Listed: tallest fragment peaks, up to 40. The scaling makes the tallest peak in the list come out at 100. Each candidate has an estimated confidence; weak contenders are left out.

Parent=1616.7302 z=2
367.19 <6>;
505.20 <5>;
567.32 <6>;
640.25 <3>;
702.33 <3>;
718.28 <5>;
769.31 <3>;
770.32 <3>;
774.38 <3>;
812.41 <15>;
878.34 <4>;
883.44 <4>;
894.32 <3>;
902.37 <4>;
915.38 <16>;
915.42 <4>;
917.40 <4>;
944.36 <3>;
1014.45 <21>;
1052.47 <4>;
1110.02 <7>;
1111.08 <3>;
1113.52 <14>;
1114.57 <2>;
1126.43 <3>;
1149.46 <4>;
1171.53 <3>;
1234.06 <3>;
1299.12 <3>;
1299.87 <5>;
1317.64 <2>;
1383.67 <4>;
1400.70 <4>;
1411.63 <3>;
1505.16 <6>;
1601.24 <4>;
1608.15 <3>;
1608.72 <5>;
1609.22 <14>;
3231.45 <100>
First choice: [-17.0265]-QLDAGGDQFVVGANMNDTPYC[+57.0215]LASSATVGYK
Reliability: highly likely
Next best: none found
Modified residues: cyclisation to pyroglutamate on the N-terminus and carbamidomethylation on C21 | Elemental formula: C139H210N36O49S2 | Monoisotopic mass: 3231.4489 Da | Intensity explained: 31% | Cleavages seen: 9 of 30 | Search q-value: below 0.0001 | Source protein: Fish-egg lectin isoform X1 (fel, A0ABM3F1X3)
Fragment annotation:
367.19 <6> y3;
505.20 <5> unknown;
567.32 <6> y5;
640.25 <3> b7;
702.33 <3> unknown;
718.28 <5> unknown;
769.31 <3> unknown;
770.32 <3> unknown;
774.38 <3> unknown;
812.41 <15> y8;
878.34 <4> unknown;
883.44 <4> y9;
894.32 <3> unknown;
902.37 <4> unknown;
915.38 <16> b9;
915.42 <4> unknown;
917.40 <4> unknown;
944.36 <3> unknown;
1014.45 <21> b10;
1052.47 <4> unknown;
1110.02 <7> y21^2;
1111.08 <3> unknown;
1113.52 <14> b11;
1114.57 <2> unknown;
1126.43 <3> unknown;
1149.46 <4> unknown;
1171.53 <3> unknown;
1234.06 <3> unknown;
1299.12 <3> unknown;
1299.87 <5> unknown;
1317.64 <2> unknown;
1383.67 <4> unknown;
1400.70 <4> unknown;
1411.63 <3> y27^2;
1505.16 <6> unknown;
1601.24 <4> unknown;
1608.15 <3> unknown;
1608.72 <5> unknown;
1609.22 <14> unknown;
3231.45 <100> unknown

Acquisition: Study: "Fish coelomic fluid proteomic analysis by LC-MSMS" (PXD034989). enzyme=trypsin. Measurements were performed with timsTOF Pro as the instrument.